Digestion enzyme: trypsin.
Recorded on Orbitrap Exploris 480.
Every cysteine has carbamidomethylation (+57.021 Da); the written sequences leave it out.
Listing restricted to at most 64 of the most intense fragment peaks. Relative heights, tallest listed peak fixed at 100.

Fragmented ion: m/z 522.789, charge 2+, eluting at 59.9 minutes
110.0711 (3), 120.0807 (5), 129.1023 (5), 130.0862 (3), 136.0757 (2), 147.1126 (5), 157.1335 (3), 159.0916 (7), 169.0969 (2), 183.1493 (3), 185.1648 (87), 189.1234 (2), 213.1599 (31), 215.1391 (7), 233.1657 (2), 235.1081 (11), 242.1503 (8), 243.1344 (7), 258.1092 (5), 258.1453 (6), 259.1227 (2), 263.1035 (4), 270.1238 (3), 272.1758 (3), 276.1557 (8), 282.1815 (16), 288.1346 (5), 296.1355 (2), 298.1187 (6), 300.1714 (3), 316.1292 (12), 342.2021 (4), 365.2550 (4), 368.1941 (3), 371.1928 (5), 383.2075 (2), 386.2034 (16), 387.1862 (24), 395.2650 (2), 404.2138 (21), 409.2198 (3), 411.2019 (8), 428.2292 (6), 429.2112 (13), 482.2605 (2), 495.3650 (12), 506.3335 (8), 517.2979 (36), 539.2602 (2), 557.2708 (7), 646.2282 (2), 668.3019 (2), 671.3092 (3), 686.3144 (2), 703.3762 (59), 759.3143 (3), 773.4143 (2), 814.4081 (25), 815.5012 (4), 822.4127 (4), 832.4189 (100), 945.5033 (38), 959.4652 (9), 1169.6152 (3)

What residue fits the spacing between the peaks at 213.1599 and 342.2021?
The match is glutamate (E): gap 129.0422, residue mass 129.0426.

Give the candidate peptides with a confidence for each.
VLEWLQEK, high, 99%

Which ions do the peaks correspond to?
- y1-H2O, 129.10
- y1-NH3, 130.09
- y1, 147.11
- immonium W, 159.09
- a2, 185.16
- b2, 213.16
- internal LE-CO, 215.14
- internal LQ, 242.15
- internal LE, 243.13
- internal QE, 258.11
- y2-H2O, 258.15
- internal WL-CO, 272.18
- y2, 276.16
- internal EW-CO, 288.13
- internal EW-H2O, 298.12
- internal WL, 300.17
- internal EW, 316.13
- b3, 342.20
- internal LQE, 371.19
- y3-H2O, 386.20
- y3-NH3, 387.19
- y3, 404.21
- internal LEW-H2O, 411.20
- internal WLQ, 428.23
- internal LEW, 429.21
- y4, 517.30
- internal EWLQ, 557.27
- y5, 703.38
- y6-H2O, 814.41
- y6, 832.42
- y7, 945.50